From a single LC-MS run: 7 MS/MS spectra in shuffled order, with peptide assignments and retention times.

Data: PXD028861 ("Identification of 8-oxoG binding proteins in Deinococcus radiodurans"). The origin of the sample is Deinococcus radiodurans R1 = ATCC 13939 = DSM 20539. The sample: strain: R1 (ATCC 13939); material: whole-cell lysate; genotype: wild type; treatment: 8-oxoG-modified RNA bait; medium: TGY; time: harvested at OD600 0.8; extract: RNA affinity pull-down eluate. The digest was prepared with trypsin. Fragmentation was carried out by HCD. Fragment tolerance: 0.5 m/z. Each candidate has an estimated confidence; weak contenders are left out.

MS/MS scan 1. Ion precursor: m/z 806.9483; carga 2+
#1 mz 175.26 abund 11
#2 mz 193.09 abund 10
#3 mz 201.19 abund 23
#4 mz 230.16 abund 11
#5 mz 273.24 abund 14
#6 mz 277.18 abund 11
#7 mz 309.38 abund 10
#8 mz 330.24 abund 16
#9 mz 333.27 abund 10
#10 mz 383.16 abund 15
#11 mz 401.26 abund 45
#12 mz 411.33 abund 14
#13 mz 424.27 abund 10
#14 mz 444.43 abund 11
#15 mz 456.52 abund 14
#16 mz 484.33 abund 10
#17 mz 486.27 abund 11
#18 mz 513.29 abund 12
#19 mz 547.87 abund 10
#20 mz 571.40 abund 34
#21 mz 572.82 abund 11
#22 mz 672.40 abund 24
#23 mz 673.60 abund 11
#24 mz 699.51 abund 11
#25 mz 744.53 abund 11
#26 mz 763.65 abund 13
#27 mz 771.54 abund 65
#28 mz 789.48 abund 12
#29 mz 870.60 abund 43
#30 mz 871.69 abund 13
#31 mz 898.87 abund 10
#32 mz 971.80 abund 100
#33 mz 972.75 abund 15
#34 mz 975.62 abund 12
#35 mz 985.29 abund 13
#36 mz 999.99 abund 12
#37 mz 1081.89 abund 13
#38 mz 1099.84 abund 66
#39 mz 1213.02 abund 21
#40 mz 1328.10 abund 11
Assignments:
ion	m/z
y1	175.26
y5	571.40
y6	672.40
y7	771.54
y8	870.60
y9	971.80
y10	1099.84
b4	401.26
b4-H2O	383.16
y9++ or a5	486.27
y8 13C	871.69
y9 13C	972.75
Best match: ATLDLQTVVTPEGLR - high
tR = 87.5 min

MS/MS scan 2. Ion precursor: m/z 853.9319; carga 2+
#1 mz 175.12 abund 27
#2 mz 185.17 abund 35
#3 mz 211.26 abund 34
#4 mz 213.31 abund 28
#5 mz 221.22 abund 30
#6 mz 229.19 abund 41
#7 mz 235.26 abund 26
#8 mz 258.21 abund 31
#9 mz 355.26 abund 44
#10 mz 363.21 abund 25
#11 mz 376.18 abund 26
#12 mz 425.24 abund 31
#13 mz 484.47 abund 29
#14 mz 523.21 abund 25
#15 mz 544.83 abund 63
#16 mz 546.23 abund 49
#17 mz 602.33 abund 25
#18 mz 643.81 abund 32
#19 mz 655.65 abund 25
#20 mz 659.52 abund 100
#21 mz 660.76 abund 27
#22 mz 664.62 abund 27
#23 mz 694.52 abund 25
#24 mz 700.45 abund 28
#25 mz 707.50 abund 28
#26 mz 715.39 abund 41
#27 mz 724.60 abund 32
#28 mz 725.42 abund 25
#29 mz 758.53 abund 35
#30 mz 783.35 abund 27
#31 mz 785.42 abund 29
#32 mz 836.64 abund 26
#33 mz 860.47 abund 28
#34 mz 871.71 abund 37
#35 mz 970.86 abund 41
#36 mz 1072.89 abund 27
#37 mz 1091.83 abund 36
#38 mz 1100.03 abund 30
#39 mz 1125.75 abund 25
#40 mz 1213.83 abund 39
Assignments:
ion	m/z
y1	175.12
y5	546.23
y6	659.52
y7	758.53
y8	871.71
y9	970.86
y11	1213.83
b2	235.26
b4	363.21
Best match: M(+15.99)SGAMNEVLVLGNVTR - fairly high or MSGAM(+15.99)NEVLVLGNVTR - very low
The site of the modification is ambiguous.
tR = 83.8 min

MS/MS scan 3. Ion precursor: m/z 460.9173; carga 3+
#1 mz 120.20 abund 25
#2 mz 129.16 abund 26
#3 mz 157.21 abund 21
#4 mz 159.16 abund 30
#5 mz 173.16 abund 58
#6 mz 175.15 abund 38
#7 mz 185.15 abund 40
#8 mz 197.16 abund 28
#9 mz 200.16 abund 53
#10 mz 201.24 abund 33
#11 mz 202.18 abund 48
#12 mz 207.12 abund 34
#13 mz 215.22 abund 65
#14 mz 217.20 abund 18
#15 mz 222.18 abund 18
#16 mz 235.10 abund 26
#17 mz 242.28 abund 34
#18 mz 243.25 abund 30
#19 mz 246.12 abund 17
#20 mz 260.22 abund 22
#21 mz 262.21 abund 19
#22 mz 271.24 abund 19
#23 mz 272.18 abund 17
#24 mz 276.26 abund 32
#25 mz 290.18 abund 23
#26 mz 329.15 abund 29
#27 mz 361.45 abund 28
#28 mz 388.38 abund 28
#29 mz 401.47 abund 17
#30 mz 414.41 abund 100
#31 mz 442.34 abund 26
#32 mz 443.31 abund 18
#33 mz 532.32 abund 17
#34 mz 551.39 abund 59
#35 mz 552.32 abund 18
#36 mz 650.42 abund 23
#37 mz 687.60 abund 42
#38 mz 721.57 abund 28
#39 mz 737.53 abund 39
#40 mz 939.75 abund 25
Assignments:
ion	m/z
y1	175.15
y2	246.12
y3++	159.16
y4	414.41
y5	551.39
y5++	276.26
y6	650.42
y7	721.57
y7++	361.45
y9	939.75
b4	442.34
y1-H2O	157.21
a2	215.22
immonium F	120.20
y5 13C	552.32
Best match: ELAQAFAVHPAAR - high
tR = 49.2 min

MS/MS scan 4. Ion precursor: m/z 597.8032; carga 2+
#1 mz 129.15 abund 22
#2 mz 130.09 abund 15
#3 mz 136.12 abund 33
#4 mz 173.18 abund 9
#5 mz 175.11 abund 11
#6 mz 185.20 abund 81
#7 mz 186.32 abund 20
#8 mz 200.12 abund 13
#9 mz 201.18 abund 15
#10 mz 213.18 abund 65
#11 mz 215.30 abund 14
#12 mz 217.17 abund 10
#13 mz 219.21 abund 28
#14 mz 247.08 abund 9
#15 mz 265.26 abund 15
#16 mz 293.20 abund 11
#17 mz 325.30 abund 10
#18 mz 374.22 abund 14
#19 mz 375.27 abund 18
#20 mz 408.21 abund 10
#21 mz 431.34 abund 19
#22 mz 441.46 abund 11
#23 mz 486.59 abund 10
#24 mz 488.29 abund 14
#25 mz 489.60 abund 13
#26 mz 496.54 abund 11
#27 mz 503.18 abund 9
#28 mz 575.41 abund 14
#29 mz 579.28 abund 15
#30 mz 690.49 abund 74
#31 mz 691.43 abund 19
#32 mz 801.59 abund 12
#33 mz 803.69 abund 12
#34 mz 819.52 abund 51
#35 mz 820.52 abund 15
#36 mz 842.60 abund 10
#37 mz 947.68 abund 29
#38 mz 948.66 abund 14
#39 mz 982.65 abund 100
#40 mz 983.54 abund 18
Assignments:
ion	m/z
y4	431.34
y5	488.29
y6	575.41
y7	690.49
y8	819.52
y9	982.65
b2	213.18
y1-H2O	129.15
a2	185.20
immonium Y	136.12
y7 13C	691.43
y8 13C	820.52
y9 13C	983.54
Best match: VLYEDSGNIGK - high
tR = 43.2 min

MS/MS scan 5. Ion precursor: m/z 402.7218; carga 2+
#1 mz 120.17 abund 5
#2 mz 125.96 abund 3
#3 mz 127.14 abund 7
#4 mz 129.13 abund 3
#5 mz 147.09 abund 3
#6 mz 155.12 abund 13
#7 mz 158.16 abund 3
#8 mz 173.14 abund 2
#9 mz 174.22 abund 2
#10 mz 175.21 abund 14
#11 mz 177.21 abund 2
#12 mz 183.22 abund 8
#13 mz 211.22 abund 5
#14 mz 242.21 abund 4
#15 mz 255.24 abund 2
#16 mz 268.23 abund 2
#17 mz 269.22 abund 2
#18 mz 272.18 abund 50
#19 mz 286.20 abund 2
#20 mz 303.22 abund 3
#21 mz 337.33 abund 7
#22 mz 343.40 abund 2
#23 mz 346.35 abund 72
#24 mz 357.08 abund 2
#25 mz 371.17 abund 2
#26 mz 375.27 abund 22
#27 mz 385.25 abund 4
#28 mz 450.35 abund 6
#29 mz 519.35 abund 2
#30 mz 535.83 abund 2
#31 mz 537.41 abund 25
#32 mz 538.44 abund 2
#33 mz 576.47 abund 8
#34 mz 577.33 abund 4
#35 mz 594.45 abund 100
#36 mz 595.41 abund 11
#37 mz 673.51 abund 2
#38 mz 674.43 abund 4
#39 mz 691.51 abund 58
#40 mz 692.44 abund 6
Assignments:
ion	m/z
y1	175.21
y2	303.22
y3	450.35
y4	537.41
y4++	269.22
y5	594.45
y6	691.51
y6++	346.35
b2	211.22
b3	268.23
y1-NH3	158.16
y2-NH3	286.20
y4-H2O	519.35
y5-H2O	576.47
y6-H2O	673.51
y6-NH3	674.43
a2	183.22
immonium F	120.17
y4 13C	538.44
y5 13C	595.41
y6 13C	692.44
Best match: IPGSFQR - high
tR = 32.8 min

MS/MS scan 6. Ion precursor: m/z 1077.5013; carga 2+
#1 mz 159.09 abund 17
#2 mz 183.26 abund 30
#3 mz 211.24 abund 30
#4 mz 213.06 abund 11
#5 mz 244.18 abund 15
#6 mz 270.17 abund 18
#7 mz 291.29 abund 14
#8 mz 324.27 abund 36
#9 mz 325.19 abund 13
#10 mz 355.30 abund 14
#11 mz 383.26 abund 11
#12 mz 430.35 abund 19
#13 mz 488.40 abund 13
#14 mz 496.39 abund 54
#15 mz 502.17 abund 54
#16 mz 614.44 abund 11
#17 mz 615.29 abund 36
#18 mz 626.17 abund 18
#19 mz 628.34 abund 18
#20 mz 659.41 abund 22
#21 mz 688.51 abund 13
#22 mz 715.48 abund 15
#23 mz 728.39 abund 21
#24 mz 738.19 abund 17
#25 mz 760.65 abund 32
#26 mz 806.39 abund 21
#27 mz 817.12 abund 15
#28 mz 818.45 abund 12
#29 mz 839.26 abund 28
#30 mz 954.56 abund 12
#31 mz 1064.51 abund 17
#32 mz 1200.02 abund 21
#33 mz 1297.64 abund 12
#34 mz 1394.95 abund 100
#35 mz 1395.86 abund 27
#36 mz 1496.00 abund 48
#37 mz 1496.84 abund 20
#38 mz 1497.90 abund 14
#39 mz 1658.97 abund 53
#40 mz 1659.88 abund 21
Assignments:
ion	m/z
y2	244.18
y4	430.35
y7	839.26
y8	954.56
y11	1297.64
y12	1394.95
y13	1496.00
y14	1658.97
b3	270.17
b4	383.26
b5	496.39
b6	659.41
b7	760.65
a4	355.30
y12 13C	1395.86
y13 13C	1496.84
y14 13C	1659.88
Best match: GDPLLYTPDEVDYMDVSPK - high
tR = 96.4 min

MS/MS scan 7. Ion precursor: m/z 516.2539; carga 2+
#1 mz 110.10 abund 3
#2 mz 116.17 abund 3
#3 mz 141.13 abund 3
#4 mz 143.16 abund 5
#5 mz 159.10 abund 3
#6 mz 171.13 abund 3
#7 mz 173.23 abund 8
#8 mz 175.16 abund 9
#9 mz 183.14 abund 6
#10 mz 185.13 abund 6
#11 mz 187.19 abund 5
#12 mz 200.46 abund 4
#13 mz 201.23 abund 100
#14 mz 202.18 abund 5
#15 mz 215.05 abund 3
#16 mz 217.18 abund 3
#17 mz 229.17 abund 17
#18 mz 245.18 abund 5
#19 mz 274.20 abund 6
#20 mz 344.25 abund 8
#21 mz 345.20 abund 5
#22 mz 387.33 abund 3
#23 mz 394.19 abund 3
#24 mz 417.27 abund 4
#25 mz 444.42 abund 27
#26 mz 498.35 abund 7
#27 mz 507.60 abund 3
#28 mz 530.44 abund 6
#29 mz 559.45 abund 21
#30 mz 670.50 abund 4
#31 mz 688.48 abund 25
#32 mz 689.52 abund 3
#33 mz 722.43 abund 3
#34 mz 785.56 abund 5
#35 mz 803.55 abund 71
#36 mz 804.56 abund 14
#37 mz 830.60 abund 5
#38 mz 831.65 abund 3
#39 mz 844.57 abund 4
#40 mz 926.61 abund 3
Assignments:
ion	m/z
y1	175.16
y2	274.20
y3	387.33
y4	444.42
y5	559.45
y6	688.48
y7	803.55
b2	229.17
b3	344.25
y6-H2O	670.50
y7-H2O	785.56
a2	201.23
y6 13C	689.52
y7 13C	804.56
Best match: DLDEDGIVR - high
tR = 49.8 min